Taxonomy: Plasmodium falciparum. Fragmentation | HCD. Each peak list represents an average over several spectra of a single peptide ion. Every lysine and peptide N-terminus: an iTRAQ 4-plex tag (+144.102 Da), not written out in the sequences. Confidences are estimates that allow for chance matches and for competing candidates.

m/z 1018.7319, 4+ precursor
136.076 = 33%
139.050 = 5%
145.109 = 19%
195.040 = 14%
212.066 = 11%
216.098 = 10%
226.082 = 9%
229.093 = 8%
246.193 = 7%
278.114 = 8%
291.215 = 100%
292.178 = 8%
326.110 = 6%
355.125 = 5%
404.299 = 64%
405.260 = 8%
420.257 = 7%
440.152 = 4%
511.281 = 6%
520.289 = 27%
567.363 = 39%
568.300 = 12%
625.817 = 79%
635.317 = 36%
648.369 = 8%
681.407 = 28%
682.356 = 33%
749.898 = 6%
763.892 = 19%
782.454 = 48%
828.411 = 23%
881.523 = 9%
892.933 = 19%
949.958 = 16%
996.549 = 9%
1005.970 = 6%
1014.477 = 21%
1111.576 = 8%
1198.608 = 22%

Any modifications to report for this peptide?
No reportable modification.

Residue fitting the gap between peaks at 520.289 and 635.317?
It works out to 115.028, which fits aspartate (D) (residue mass 115.027).

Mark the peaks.
291.22,y1
625.82,b8++
404.30,y2
782.45,y5
567.36,y3
635.32,b4
136.08,imm(Y)
682.36,b9++
681.41,y4
520.29,b3
828.41,b11++
1198.61,y9
1014.48,b14++
892.93,b12++
145.11,whole tag
763.89,b10++
949.96,b13++
568.30,b7++
216.10,int TN
881.52,y6
996.55,y7
1111.58,y8
292.18,b1
278.11,int YN
405.26,b2
229.09,int NN
1005.97,b14-NH3++
511.28,b6++

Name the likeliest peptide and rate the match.
#1 FLDDNKNDLYEENEYNNNNNISDDVTNYIK, 99%